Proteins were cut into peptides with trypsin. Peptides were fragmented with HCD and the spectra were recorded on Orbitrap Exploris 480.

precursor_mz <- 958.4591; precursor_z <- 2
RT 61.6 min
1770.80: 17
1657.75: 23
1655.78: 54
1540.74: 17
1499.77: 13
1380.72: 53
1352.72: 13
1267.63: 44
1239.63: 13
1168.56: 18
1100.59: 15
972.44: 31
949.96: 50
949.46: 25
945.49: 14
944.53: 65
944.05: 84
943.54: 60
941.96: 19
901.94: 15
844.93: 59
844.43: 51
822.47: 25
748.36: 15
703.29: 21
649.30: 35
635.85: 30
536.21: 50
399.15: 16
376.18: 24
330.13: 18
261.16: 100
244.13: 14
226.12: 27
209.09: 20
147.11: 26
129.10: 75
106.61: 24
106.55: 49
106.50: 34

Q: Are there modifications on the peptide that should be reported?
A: The answer is yes: acetylation on the N-terminus and carbamidomethylation on C15.

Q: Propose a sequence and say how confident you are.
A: [Acetyl]-ADTSGGDAVRPVVIC[Carbamidomethyl]DNK (very high)

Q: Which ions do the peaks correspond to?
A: 129.10 -> y1-H2O; 147.11 -> y1; 244.13 -> y2-NH3; 261.16 -> y2; 330.13 -> b3; 376.18 -> y3; 399.15 -> b4-H2O; 536.21 -> y4; 635.85 -> y11++; 649.30 -> y5; 748.36 -> y6; 844.43 -> y16++; 844.93 -> y16++ iso1; 901.94 -> y17++; 949.46 -> p-H2O++; 949.96 -> p-NH3++; 972.44 -> b10; 1100.59 -> y9; 1168.56 -> b12; 1239.63 -> a13; 1267.63 -> b13; 1352.72 -> a14; 1380.72 -> b14; 1499.77 -> y14; 1540.74 -> b15; 1655.78 -> b16

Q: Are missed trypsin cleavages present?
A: No missed cleavages.

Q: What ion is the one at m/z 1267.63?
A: Ion: b13. m/z: 1267.63. Corresponds to the first 13 residues (ADTSGGDAVRPVV), charge 1+.